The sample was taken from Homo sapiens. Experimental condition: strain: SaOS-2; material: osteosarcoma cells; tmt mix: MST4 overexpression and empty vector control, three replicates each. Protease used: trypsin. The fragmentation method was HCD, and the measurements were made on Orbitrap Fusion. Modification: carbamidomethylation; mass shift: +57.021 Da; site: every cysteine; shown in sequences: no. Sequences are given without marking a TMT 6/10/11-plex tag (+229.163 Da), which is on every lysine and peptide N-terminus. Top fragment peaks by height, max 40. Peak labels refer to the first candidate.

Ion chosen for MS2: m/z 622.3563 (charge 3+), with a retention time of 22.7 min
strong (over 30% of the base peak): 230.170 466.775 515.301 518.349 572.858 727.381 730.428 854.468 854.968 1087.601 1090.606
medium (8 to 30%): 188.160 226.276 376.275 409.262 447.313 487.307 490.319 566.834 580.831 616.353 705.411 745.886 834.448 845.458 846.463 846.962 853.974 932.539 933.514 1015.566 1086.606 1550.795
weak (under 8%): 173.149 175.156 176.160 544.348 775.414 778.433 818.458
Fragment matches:
376.275: y1
490.319: y2
705.411: y4
834.448: y5
933.514: y6
409.262: b3^2+
932.539: b4
466.775: b4^2+
580.831: b6^2+
616.353: parent-H2O^3+
230.170: cleaved tag
Peptide: TKEDVESQNK, probability 99%
Modified residues: only the fixed ones
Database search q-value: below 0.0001
Protein match: E3 ubiquitin-protein ligase HERC2 (HERC2, O95714)
Location: 3516-3525
Observed mass: 1864.047 Da
Residues whose order the peaks leave open: T1-E3, S7-Q8